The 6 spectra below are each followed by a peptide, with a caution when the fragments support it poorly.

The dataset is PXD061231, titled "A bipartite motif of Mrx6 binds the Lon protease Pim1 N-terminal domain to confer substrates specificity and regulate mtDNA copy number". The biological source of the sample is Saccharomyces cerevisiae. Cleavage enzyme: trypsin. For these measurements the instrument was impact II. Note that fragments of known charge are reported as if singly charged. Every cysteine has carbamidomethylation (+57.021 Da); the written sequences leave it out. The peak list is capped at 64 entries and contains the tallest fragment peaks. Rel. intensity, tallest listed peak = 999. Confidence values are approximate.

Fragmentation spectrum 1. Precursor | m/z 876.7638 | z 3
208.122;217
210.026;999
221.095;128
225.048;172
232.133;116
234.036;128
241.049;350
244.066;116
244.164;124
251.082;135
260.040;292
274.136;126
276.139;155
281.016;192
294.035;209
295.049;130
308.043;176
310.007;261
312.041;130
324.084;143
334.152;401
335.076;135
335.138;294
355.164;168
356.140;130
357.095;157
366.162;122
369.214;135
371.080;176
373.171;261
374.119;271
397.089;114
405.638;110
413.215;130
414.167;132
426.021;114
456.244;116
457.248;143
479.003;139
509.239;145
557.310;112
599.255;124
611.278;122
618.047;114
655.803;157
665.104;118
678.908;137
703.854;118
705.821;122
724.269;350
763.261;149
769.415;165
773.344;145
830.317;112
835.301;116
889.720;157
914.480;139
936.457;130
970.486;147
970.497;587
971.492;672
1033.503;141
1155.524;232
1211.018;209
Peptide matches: {"GYNVIHPMGWDAFGLPAENAAIER": 0.60}
Assigned peaks:
208.122;217 (n/a)
210.026;999 (n/a)
221.095;128 (b(2))
225.048;172 (n/a)
232.133;116 (n/a)
234.036;128 (n/a)
241.049;350 (n/a)
244.066;116 (n/a)
244.164;124 (n/a)
251.082;135 (n/a)
260.040;292 (n/a)
274.136;126 (n/a)
276.139;155 (n/a)
281.016;192 (n/a)
294.035;209 (n/a)
295.049;130 (n/a)
308.043;176 (n/a)
310.007;261 (n/a)
312.041;130 (n/a)
324.084;143 (n/a)
334.152;401 (n/a)
335.076;135 (n/a)
335.138;294 (b(3))
355.164;168 (n/a)
356.140;130 (n/a)
357.095;157 (n/a)
366.162;122 (n/a)
369.214;135 (n/a)
371.080;176 (n/a)
373.171;261 (n/a)
374.119;271 (n/a)
397.089;114 (n/a)
405.638;110 (n/a)
413.215;130 (n/a)
414.167;132 (n/a)
426.021;114 (n/a)
456.244;116 (n/a)
457.248;143 (n/a)
479.003;139 (n/a)
509.239;145 (n/a)
557.310;112 (n/a)
599.255;124 (n/a)
611.278;122 (n/a)
618.047;114 (n/a)
655.803;157 (n/a)
665.104;118 (n/a)
678.908;137 (n/a)
703.854;118 (n/a)
705.821;122 (n/a)
724.269;350 (n/a)
763.261;149 (n/a)
769.415;165 (n/a)
773.344;145 (b(14) 2+)
830.317;112 (n/a)
835.301;116 (n/a)
889.720;157 (n/a)
914.480;139 (n/a)
936.457;130 (n/a)
970.486;147 (n/a)
970.497;587 (y(9))
971.492;672 (y(9) iso1)
1033.503;141 (n/a)
1155.524;232 (b(10))
1211.018;209 (n/a)

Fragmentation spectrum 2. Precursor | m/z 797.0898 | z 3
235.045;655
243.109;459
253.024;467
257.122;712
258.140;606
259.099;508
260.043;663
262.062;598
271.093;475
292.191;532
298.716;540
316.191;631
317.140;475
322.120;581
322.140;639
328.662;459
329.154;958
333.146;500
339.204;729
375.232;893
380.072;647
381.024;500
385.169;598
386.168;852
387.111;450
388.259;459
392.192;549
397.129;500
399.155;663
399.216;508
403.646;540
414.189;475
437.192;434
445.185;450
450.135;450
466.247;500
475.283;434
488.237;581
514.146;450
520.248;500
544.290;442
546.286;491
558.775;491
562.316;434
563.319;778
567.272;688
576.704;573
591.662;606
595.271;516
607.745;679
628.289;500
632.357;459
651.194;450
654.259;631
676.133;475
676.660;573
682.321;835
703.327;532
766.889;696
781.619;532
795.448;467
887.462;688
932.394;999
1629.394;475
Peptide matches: {"LQLQFAYNLYQQGFLSSLQK": 0.60}
Assigned peaks:
235.045;655 (n/a)
243.109;459 (n/a)
253.024;467 (n/a)
257.122;712 (n/a)
258.140;606 (n/a)
259.099;508 (n/a)
260.043;663 (n/a)
262.062;598 (n/a)
271.093;475 (n/a)
292.191;532 (n/a)
298.716;540 (n/a)
316.191;631 (n/a)
317.140;475 (n/a)
322.120;581 (n/a)
322.140;639 (n/a)
328.662;459 (n/a)
329.154;958 (n/a)
333.146;500 (n/a)
339.204;729 (n/a)
375.232;893 (n/a)
380.072;647 (n/a)
381.024;500 (n/a)
385.169;598 (n/a)
386.168;852 (n/a)
387.111;450 (n/a)
388.259;459 (y(3))
392.192;549 (n/a)
397.129;500 (n/a)
399.155;663 (n/a)
399.216;508 (n/a)
403.646;540 (n/a)
414.189;475 (n/a)
437.192;434 (n/a)
445.185;450 (n/a)
450.135;450 (n/a)
466.247;500 (n/a)
475.283;434 (y(4))
488.237;581 (n/a)
514.146;450 (n/a)
520.248;500 (n/a)
544.290;442 (n/a)
546.286;491 (n/a)
558.775;491 (n/a)
562.316;434 (y(5))
563.319;778 (n/a)
567.272;688 (n/a)
576.704;573 (n/a)
591.662;606 (n/a)
595.271;516 (n/a)
607.745;679 (n/a)
628.289;500 (n/a)
632.357;459 (n/a)
651.194;450 (n/a)
654.259;631 (n/a)
676.133;475 (n/a)
676.660;573 (n/a)
682.321;835 (n/a)
703.327;532 (n/a)
766.889;696 (n/a)
781.619;532 (n/a)
795.448;467 (n/a)
887.462;688 (n/a)
932.394;999 (n/a)
1629.394;475 (n/a)

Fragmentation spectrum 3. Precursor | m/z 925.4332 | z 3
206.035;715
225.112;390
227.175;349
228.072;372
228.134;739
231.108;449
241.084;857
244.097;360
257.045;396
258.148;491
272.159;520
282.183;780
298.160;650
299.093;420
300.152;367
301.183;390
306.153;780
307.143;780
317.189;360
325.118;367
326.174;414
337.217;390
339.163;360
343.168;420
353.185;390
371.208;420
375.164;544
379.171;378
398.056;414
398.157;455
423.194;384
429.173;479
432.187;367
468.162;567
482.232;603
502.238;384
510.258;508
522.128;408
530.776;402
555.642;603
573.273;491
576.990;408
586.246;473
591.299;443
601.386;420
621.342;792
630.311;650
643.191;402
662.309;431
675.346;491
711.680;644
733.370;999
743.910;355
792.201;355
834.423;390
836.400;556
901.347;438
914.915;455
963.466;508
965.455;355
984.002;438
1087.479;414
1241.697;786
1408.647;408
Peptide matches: {"[Gln->pyro-Glu]-QLQEENFLHEAFDNLETSGAELEK": 0.60}
Assigned peaks:
206.035;715 (n/a)
225.112;390 (n/a)
227.175;349 (n/a)
228.072;372 (n/a)
228.134;739 (n/a)
231.108;449 (n/a)
241.084;857 (n/a)
244.097;360 (n/a)
257.045;396 (n/a)
258.148;491 (y(2)-H2O)
272.159;520 (n/a)
282.183;780 (n/a)
298.160;650 (n/a)
299.093;420 (n/a)
300.152;367 (n/a)
301.183;390 (n/a)
306.153;780 (n/a)
307.143;780 (n/a)
317.189;360 (n/a)
325.118;367 (n/a)
326.174;414 (n/a)
337.217;390 (n/a)
339.163;360 (n/a)
343.168;420 (n/a)
353.185;390 (b(3))
371.208;420 (n/a)
375.164;544 (n/a)
379.171;378 (n/a)
398.056;414 (n/a)
398.157;455 (n/a)
423.194;384 (n/a)
429.173;479 (n/a)
432.187;367 (n/a)
468.162;567 (n/a)
482.232;603 (b(4))
502.238;384 (n/a)
510.258;508 (n/a)
522.128;408 (n/a)
530.776;402 (n/a)
555.642;603 (n/a)
573.273;491 (n/a)
576.990;408 (n/a)
586.246;473 (n/a)
591.299;443 (n/a)
601.386;420 (n/a)
621.342;792 (n/a)
630.311;650 (n/a)
643.191;402 (n/a)
662.309;431 (n/a)
675.346;491 (n/a)
711.680;644 (n/a)
733.370;999 (y(7))
743.910;355 (n/a)
792.201;355 (n/a)
834.423;390 (y(8))
836.400;556 (n/a)
901.347;438 (n/a)
914.915;455 (n/a)
963.466;508 (y(9))
965.455;355 (n/a)
984.002;438 (n/a)
1087.479;414 (n/a)
1241.697;786 (n/a)
1408.647;408 (n/a)

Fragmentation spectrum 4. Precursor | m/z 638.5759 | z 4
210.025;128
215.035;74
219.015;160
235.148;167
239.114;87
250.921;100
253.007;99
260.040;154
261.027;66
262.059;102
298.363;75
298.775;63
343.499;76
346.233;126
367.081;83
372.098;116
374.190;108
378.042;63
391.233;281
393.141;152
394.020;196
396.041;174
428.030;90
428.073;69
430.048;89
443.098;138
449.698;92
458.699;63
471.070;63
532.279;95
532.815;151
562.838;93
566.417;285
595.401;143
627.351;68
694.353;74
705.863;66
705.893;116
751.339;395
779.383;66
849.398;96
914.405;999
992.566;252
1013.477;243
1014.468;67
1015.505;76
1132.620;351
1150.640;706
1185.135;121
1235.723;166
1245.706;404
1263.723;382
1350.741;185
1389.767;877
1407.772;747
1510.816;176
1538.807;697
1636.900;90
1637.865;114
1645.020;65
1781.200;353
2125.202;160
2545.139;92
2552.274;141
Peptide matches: {"RKPVIPWDASISGMVYNDMPFK": 0.99}
Elemental formula: C117H179N29O31S2
Cleavages seen: 11 of 21
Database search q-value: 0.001
Protein's organism: Saccharomyces cerevisiae
Assigned peaks:
210.025;128 (n/a)
215.035;74 (n/a)
219.015;160 (n/a)
235.148;167 (n/a)
239.114;87 (n/a)
250.921;100 (n/a)
253.007;99 (n/a)
260.040;154 (n/a)
261.027;66 (n/a)
262.059;102 (n/a)
298.363;75 (n/a)
298.775;63 (n/a)
343.499;76 (n/a)
346.233;126 (b(6) 2+)
367.081;83 (n/a)
372.098;116 (n/a)
374.190;108 (n/a)
378.042;63 (n/a)
391.233;281 (y(3))
393.141;152 (int(YND))
394.020;196 (n/a)
396.041;174 (n/a)
428.030;90 (n/a)
428.073;69 (n/a)
430.048;89 (n/a)
443.098;138 (n/a)
449.698;92 (n/a)
458.699;63 (n/a)
471.070;63 (n/a)
532.279;95 (n/a)
532.815;151 (n/a)
562.838;93 (n/a)
566.417;285 (n/a)
595.401;143 (n/a)
627.351;68 (n/a)
694.353;74 (n/a)
705.863;66 (n/a)
705.893;116 (n/a)
751.339;395 (y(6))
779.383;66 (n/a)
849.398;96 (n/a)
914.405;999 (y(7))
992.566;252 (b(8))
1013.477;243 (y(8))
1014.468;67 (n/a)
1015.505;76 (b(18) 2+)
1132.620;351 (b(10)-H2O)
1150.640;706 (b(10))
1185.135;121 (n/a)
1235.723;166 (a(11))
1245.706;404 (b(11)-H2O)
1263.723;382 (b(11))
1350.741;185 (b(12))
1389.767;877 (b(13)-H2O)
1407.772;747 (b(13))
1510.816;176 (a(14))
1538.807;697 (b(14))
1636.900;90 (n/a)
1637.865;114 (b(15))
1645.020;65 (n/a)
1781.200;353 (n/a)
2125.202;160 (n/a)
2545.139;92 (n/a)
2552.274;141 (n/a)

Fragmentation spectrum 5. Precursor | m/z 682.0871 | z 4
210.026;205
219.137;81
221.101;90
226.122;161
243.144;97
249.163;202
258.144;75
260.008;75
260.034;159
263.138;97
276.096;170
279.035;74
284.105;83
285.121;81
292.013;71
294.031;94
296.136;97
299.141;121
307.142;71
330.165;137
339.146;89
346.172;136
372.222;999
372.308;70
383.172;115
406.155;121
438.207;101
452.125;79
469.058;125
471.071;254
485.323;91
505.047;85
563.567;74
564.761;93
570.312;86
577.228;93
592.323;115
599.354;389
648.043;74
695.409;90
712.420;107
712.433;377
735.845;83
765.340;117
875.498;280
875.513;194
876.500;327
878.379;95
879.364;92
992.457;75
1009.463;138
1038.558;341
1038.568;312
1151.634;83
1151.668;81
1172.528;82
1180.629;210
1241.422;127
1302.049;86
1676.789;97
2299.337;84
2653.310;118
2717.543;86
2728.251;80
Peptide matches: {"VDISTDMLGSHVDVPFYVSATALCK": 0.60}
Assigned peaks:
210.026;205 (n/a)
219.137;81 (n/a)
221.101;90 (n/a)
226.122;161 (n/a)
243.144;97 (n/a)
249.163;202 (n/a)
258.144;75 (n/a)
260.008;75 (n/a)
260.034;159 (n/a)
263.138;97 (n/a)
276.096;170 (n/a)
279.035;74 (n/a)
284.105;83 (n/a)
285.121;81 (n/a)
292.013;71 (n/a)
294.031;94 (n/a)
296.136;97 (n/a)
299.141;121 (n/a)
307.142;71 (y(2))
330.165;137 (n/a)
339.146;89 (n/a)
346.172;136 (n/a)
372.222;999 (n/a)
372.308;70 (n/a)
383.172;115 (n/a)
406.155;121 (n/a)
438.207;101 (n/a)
452.125;79 (n/a)
469.058;125 (n/a)
471.071;254 (n/a)
485.323;91 (n/a)
505.047;85 (n/a)
563.567;74 (n/a)
564.761;93 (n/a)
570.312;86 (n/a)
577.228;93 (n/a)
592.323;115 (y(5))
599.354;389 (n/a)
648.043;74 (n/a)
695.409;90 (n/a)
712.420;107 (n/a)
712.433;377 (n/a)
735.845;83 (n/a)
765.340;117 (n/a)
875.498;280 (n/a)
875.513;194 (n/a)
876.500;327 (n/a)
878.379;95 (n/a)
879.364;92 (n/a)
992.457;75 (n/a)
1009.463;138 (n/a)
1038.558;341 (n/a)
1038.568;312 (n/a)
1151.634;83 (n/a)
1151.668;81 (n/a)
1172.528;82 (n/a)
1180.629;210 (n/a)
1241.422;127 (n/a)
1302.049;86 (n/a)
1676.789;97 (n/a)
2299.337;84 (n/a)
2653.310;118 (n/a)
2717.543;86 (n/a)
2728.251;80 (n/a)

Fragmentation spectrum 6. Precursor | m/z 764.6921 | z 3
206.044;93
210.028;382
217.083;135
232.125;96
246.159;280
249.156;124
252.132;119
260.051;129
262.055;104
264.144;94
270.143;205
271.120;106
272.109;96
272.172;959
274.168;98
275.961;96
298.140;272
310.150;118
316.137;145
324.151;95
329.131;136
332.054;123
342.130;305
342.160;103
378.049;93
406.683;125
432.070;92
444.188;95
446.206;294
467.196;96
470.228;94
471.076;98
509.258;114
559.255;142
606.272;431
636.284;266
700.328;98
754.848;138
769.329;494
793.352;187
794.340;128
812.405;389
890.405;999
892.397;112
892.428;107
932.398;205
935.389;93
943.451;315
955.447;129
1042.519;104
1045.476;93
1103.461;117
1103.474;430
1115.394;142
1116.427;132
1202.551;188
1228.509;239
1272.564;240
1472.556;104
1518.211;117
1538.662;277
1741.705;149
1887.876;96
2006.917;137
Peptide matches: {"MRPNELAMCVSLPSSTMDPR": 0.90}
Elemental formula: C93H158N28O31S4
Cleavages seen: 8 of 19
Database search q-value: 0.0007
Protein's organism: Saccharomyces cerevisiae
Assigned peaks:
206.044;93 (n/a)
210.028;382 (n/a)
217.083;135 (n/a)
232.125;96 (n/a)
246.159;280 (n/a)
249.156;124 (n/a)
252.132;119 (n/a)
260.051;129 (n/a)
262.055;104 (n/a)
264.144;94 (n/a)
270.143;205 (n/a)
271.120;106 (b(2)-NH3)
272.109;96 (n/a)
272.172;959 (y(2))
274.168;98 (n/a)
275.961;96 (n/a)
298.140;272 (n/a)
310.150;118 (y(5) 2+)
316.137;145 (n/a)
324.151;95 (n/a)
329.131;136 (n/a)
332.054;123 (n/a)
342.130;305 (n/a)
342.160;103 (n/a)
378.049;93 (n/a)
406.683;125 (n/a)
432.070;92 (n/a)
444.188;95 (n/a)
446.206;294 (n/a)
467.196;96 (n/a)
470.228;94 (n/a)
471.076;98 (n/a)
509.258;114 (n/a)
559.255;142 (n/a)
606.272;431 (n/a)
636.284;266 (b(11)-H2O 2+)
700.328;98 (n/a)
754.848;138 (n/a)
769.329;494 (n/a)
793.352;187 (y(7))
794.340;128 (n/a)
812.405;389 (b(7))
890.405;999 (y(8))
892.397;112 (n/a)
892.428;107 (n/a)
932.398;205 (n/a)
935.389;93 (n/a)
943.451;315 (b(8))
955.447;129 (n/a)
1042.519;104 (n/a)
1045.476;93 (n/a)
1103.461;117 (n/a)
1103.474;430 (b(9))
1115.394;142 (n/a)
1116.427;132 (n/a)
1202.551;188 (b(10))
1228.509;239 (n/a)
1272.564;240 (b(11)-NH3)
1472.556;104 (n/a)
1518.211;117 (n/a)
1538.662;277 (n/a)
1741.705;149 (n/a)
1887.876;96 (b(17)-H2O)
2006.917;137 (n/a)